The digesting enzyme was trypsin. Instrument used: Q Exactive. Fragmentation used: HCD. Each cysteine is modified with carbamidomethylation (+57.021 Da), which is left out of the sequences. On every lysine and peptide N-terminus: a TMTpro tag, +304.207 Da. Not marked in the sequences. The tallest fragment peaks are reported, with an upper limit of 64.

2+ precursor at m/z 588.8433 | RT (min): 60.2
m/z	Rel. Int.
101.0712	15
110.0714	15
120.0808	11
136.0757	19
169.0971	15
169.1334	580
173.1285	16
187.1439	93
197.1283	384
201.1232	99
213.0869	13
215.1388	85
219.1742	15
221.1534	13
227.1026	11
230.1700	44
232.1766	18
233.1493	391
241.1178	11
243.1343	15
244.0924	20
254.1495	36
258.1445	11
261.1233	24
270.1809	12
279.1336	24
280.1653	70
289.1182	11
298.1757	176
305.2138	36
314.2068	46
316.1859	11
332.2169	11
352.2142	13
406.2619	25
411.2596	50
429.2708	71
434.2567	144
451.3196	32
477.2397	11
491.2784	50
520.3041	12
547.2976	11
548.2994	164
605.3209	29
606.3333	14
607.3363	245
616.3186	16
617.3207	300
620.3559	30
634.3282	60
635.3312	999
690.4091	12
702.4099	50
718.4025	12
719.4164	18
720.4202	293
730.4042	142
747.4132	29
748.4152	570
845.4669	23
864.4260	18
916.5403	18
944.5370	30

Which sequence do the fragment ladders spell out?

A neutral mass of 1175.672 Da follows from the precursor at m/z 588.8433 with charge 2+.

Series: y; read from: C-terminus; start: water plus a proton (19.018):
y2 233.1493: +214.1315 = possibly L/I + T (order not shown)
y3 332.2169: +99.0676 = V
y4 429.2708: +97.0539 = P
Remainder from the last y ion to MH+: 747.41 = an unresolved gap

b series, read from the N-terminus, starting from a proton (1.007):
b1 434.2567: +433.2494 = E with the terminal +304.21
b2 491.2784: +57.0217 = G
b3 548.2994: +57.0210 = G
b4 635.3312: +87.0318 = S
b5 748.4152: +113.0840 = L/I
b6 845.4669: +97.0517 = P
b7 944.5370: +99.0701 = V
Final b -> MH+ less water: 214.13 = possibly L/I + T (order not shown)

These steps get as far as EGGSLPV[gap 214.1315], leaving the gaps open. Any L could be I.

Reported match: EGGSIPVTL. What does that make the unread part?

TL accounts for the 214.1315 gap (calc. 214.132).
Whole peptide: calculated 1175.672 Da, measured 1175.672.

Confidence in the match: 0.99
Peak identities:
ion	m/z
y2 +TL	233.15
y3 +V	332.22
y4 +P	429.27
b1 +E	434.26
b2 +G	491.28
b3 +G	548.30
b4 +S	635.33
b5 +I	748.42
b6 +P	845.47
b7 +V	944.54
y2-H2O	215.14
y3-H2O	314.21
y4-H2O	411.26
b4-H2O	617.32
b5-H2O	730.40
a1	406.26
a3	520.30
a4	607.34
a5	720.42
a7	916.54
PV-CO internal	169.13
SI-CO internal	173.13
PV internal	197.13
SI internal	201.12
GSI internal	258.14
SIP-H2O internal	280.17
SIP internal	298.18
tag ion	305.21